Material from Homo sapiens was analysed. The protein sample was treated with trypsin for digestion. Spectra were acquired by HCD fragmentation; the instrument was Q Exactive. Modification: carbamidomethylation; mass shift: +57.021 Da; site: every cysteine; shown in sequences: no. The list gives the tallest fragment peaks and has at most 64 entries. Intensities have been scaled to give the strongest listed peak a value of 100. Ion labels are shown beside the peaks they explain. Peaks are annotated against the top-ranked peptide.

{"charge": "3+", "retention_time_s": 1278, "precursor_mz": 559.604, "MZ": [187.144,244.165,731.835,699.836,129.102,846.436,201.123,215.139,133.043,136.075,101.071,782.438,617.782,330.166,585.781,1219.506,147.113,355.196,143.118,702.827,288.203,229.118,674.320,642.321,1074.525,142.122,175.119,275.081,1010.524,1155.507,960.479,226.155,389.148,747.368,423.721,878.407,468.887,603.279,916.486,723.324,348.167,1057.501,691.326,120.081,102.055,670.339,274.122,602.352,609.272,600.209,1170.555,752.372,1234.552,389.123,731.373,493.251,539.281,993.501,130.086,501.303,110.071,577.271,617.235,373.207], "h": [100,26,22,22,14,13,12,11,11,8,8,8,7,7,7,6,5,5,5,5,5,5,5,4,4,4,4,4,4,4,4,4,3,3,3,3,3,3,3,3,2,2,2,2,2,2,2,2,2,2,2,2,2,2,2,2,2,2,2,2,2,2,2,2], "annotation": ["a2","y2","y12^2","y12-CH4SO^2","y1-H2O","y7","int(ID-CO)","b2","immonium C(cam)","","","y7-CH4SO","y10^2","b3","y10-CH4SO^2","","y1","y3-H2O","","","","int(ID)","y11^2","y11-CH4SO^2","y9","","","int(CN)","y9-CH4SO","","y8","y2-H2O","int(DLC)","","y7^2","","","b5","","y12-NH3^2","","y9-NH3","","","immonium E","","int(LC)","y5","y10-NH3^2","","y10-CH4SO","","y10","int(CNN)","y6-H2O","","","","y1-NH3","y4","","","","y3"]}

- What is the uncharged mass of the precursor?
  1675.790 Da = 3 × (m/z − 1.00728).

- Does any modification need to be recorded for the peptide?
  Yes, it has oxidation on M9.

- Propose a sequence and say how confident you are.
  TIDLCNNPM[Oxidation]TKEPK - near certain, 99%